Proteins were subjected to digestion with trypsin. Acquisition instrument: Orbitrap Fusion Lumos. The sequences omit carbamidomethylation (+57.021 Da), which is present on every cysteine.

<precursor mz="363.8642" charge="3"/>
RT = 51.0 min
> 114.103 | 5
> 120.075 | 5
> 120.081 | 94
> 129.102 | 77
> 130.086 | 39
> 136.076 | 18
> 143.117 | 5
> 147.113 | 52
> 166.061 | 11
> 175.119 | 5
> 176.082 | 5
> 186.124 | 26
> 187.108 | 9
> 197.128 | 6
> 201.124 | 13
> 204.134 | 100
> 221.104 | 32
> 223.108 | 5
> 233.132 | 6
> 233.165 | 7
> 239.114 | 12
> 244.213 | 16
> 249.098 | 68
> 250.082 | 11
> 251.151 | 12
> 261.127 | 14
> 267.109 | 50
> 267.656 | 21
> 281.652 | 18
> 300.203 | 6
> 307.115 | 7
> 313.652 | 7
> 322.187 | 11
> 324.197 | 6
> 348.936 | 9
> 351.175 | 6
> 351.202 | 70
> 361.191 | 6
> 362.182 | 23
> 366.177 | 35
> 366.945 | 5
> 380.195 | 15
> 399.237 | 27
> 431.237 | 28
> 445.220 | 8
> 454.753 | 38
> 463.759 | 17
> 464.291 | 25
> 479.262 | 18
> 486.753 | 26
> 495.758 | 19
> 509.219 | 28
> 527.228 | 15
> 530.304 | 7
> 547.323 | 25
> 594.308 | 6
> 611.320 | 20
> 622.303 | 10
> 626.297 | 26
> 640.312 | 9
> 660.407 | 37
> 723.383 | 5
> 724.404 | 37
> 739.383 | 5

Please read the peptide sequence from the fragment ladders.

Charge 3+ and m/z 363.8642 put the neutral mass of the precursor at 1088.571 Da.

y ions read from the C-terminal end; the starting point is water plus a proton (19.018):
y1 147.113: +128.095 = K
y2 204.134: +57.021 = G
y3 351.202: +147.068 = F
y4 464.291: +113.089 = L/I
y5 611.320: +147.029 = M(+15.99)
y6 724.404: +113.084 = L/I
Step from the final y ion to the whole peptide (MH+): 365.17 = a gap, left open

b series, read from the N-terminus, starting from a proton (1.007):
b? 366.177: +365.170 = a gap, left open
b? 479.262: +113.085 = L/I
b? 626.297: +147.035 = M(+15.99)
b? 739.383: +113.086 = L/I
Taking water and the last b ion from MH+ leaves 332.18 = a gap, left open

Together the steps give {365.170}LM(+15.99)LFGK, with each open stretch written as its mass. Any L could be I.

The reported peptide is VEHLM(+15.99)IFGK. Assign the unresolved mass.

Gap 365.170 -> VEH (365.170)
Calculated mass 1088.569 Da; observed 1088.571 Da.

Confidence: 99%
Fragment matches:
147.113,y(1)
204.134,y(2)
351.202,y(3)
464.291,y(4)
611.320,y(5)
724.404,y(6)
431.237,y(7)²⁺
495.758,y(8)²⁺
366.177,b(3)
479.262,b(4)
626.297,b(5)
313.652,b(5)²⁺
739.383,b(6)
129.102,y(1)-H2O
130.086,y(1)-NH3
186.124,y(2)-H2O
187.108,y(2)-NH3
547.323,y(5)-CH4SO
660.407,y(6)-CH4SO
399.237,y(7)-CH4SO²⁺
463.759,y(8)-CH4SO²⁺
486.753,y(8)-H2O²⁺
361.191,b(6)-H2O²⁺
201.124,a(2)
233.132,int LM(+15.99)-CO
239.114,int EH-CO
249.098,int EH-H2O
251.151,int HL
261.127,int LM(+15.99)
267.109,int EH
362.182,int EHL-H2O
380.195,int EHL
527.228,int EHLM(+15.99)
120.081,Imm-F